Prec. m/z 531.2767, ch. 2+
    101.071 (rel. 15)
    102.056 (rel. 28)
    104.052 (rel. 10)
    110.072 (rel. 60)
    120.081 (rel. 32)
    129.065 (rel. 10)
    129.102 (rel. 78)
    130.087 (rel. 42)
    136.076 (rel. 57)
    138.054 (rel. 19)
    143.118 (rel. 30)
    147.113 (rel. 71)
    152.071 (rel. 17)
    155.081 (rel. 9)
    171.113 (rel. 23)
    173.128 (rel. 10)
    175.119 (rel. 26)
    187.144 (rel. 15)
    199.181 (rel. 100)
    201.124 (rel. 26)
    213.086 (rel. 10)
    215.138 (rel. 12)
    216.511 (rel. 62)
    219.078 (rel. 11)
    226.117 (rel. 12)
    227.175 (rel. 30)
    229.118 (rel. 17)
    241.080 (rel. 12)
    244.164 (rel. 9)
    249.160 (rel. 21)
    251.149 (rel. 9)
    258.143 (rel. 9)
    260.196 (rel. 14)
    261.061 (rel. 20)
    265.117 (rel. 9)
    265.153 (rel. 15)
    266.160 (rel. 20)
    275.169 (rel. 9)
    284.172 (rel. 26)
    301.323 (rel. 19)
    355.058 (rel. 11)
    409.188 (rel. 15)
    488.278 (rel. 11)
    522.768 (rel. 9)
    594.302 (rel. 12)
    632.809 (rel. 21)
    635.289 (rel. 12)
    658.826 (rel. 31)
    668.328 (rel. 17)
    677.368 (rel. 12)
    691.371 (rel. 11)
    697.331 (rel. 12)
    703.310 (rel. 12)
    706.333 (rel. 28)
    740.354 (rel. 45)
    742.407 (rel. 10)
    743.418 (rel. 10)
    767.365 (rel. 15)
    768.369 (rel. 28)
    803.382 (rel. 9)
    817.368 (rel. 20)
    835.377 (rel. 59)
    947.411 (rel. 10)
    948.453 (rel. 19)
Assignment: LLEACTFHK
Confidence: firm, 99%
Mods: none; Precursor mass error: +1.2 ppm; Share of listed intensity explained: 44%; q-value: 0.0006; Order not fixed by the main ion series: A4-F7
Annotation:
* 199.181 = a2
* 129.102 = y1-H2O
* 147.113 = y1
* 110.072 = H immonium
* 835.377 = y7
* 130.087 = y1-NH3
* 120.081 = F immonium
* 227.175 = b2
* 706.333 = y6
* 102.056 = E immonium
* 284.172 = y2
* 266.160 = y2-H2O
* 817.368 = y7-H2O
* 948.453 = y8
* 409.188 = y7-H2O^2
* 522.768 = precursor-NH3^2

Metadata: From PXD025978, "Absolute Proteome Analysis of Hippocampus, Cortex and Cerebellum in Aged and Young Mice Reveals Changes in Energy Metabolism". Organism: Mus musculus. Experimental condition: strain: C57BL/10J; extract: SDS lysate, MED FASP LysC and trypsin digest. Peptides were produced with trypsin as the protease. The spectra come from Q Exactive HF, and fragmentation was by HCD.